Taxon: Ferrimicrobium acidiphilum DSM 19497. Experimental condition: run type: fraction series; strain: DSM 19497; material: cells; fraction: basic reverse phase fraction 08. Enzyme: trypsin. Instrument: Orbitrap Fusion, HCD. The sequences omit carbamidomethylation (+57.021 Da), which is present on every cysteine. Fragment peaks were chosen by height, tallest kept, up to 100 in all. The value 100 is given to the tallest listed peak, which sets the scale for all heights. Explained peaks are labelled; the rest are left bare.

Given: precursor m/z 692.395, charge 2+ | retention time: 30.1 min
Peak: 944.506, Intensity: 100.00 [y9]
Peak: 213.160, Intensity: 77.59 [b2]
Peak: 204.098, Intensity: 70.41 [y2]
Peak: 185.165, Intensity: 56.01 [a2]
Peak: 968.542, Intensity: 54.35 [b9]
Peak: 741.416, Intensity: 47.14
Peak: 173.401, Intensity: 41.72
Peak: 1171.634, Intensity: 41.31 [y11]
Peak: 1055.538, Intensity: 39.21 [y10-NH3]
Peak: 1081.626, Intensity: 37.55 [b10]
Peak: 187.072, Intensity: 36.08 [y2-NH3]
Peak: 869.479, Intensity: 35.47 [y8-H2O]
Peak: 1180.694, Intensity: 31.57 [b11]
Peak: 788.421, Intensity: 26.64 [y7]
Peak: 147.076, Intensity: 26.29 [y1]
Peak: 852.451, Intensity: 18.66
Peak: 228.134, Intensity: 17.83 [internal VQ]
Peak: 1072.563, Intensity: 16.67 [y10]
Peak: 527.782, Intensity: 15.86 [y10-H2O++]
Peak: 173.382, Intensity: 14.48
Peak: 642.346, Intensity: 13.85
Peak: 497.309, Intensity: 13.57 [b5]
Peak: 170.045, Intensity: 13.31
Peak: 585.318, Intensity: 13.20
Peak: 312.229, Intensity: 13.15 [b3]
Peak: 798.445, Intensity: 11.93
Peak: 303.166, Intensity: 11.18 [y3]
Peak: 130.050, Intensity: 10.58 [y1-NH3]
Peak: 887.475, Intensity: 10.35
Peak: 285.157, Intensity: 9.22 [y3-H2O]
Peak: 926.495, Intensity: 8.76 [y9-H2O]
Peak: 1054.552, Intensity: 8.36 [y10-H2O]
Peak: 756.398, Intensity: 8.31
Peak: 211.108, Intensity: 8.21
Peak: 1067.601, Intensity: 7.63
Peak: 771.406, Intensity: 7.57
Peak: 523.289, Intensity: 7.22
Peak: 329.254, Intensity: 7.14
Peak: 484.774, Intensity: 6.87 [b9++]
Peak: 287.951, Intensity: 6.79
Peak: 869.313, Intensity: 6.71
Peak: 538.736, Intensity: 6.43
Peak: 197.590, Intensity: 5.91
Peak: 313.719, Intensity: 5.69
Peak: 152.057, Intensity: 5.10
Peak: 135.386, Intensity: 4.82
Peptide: LVVQGVDKELVGQ
Posterior probability: 99%
Molecular formula: C61H106N16O20
Intensity explained: 74%
Source protein: Large ribosomal subunit protein uL6 (rplF, A0A0D8FYR3)
Protein's organism: Ferrimicrobium acidiphilum
Observed mass: 1382.775 Da
Termini: one end was not made by the enzyme
Order taken from the database: L1-V2, D7-E9